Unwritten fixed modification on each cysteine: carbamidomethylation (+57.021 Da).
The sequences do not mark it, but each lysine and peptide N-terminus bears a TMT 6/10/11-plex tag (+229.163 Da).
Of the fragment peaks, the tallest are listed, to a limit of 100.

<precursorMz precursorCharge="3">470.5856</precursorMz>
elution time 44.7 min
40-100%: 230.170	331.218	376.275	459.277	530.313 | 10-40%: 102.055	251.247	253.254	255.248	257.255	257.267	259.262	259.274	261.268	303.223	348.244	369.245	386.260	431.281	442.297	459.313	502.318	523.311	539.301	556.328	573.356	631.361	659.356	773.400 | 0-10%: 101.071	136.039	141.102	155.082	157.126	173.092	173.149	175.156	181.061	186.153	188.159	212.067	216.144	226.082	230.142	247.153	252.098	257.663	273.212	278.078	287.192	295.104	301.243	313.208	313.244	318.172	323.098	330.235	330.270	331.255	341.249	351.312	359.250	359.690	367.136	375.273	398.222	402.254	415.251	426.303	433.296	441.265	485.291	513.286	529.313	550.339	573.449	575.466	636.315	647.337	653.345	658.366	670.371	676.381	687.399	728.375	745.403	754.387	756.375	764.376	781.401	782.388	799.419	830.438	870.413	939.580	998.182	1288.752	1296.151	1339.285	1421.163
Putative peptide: TQAENNM[Oxidation]K
ID confidence: 0.99
Lower-ranked matches: none
Elemental formula: C52[13C]8H102N14[15N]2O20S
Theoretical neutral mass: 1408.7386 Da
Explained intensity: 49%
Bonds covered: 7 of 7
Stretches of unproven order: none
Ion assignments: 101.071 is immonium Q | 102.055 is immonium E | 230.170 is whole tag | 303.223 is a1 | 331.218 is b1 | 359.250 is y1-NH3 | 376.275 is y1 | 431.281 is a2 | 441.265 is b2-H2O | 459.277 is b2 | 459.313 is y2-CH4SO | 502.318 is a3 | 513.286 is b3-NH3 | 523.311 is y2 | 530.313 is b3 | 573.356 is y3-CH4SO | 631.361 is a4 | 659.356 is b4 | 687.399 is y4-CH4SO | 745.403 is a5 | 756.375 is b5-NH3 | 773.400 is b5 | 870.413 is b6-NH3

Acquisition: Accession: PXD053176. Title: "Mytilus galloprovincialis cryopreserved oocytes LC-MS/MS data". The sample was sourced from Mytilus galloprovincialis. Sample conditions: material: oocytes; multiplexed conditions: seawater control, DMSO 1.5 M, ethylene glycol 1.5 M, each cryoprotectant with flash freezing or monitored slow freezing; fraction: 3. Proteins were proteolysed with trypsin. Spectrometer: LTQ Orbitrap Elite.